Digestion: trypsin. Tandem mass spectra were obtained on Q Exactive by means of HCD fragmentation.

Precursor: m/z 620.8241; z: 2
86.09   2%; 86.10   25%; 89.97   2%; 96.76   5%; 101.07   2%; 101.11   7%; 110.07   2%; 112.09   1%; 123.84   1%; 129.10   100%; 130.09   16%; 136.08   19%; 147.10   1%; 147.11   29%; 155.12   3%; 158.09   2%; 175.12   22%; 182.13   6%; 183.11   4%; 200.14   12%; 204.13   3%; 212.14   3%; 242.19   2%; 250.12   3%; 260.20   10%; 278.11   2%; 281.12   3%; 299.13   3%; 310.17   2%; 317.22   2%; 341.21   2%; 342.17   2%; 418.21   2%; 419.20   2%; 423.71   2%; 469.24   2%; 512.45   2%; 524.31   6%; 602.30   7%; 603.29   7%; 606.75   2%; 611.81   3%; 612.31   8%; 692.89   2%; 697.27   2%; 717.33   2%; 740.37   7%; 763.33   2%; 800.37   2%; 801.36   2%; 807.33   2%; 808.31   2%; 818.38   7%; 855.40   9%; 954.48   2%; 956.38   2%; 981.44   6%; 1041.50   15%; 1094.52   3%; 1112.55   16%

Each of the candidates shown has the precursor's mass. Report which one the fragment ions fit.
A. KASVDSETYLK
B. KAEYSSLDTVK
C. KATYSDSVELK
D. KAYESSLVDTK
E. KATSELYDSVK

A

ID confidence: firm
Annotation: 147.11 (y1+), 260.20 (y2+), 524.31 (y4+), 740.37 (y6+), 855.40 (y7+), 954.48 (y8+), 1041.50 (y9+), 1112.55 (y10+), 200.14 (b2+), 717.33 (b7+), 818.38 (b8+), 981.44 (b9+), 1094.52 (b10+), 129.10 (y1-H2O+), 130.09 (y1-NH3+), 242.19 (y2-H2O+), 419.20 (y7-H2O++), 182.13 (b2-H2O+), 183.11 (b2-NH3+), 800.37 (b8-H2O+), 801.36 (b8-NH3+), 101.11 (a1+), 611.81 (precursor-H2O++), 612.31 (precursor-NH3++), 86.10 (immonium L/I), 136.08 (immonium Y)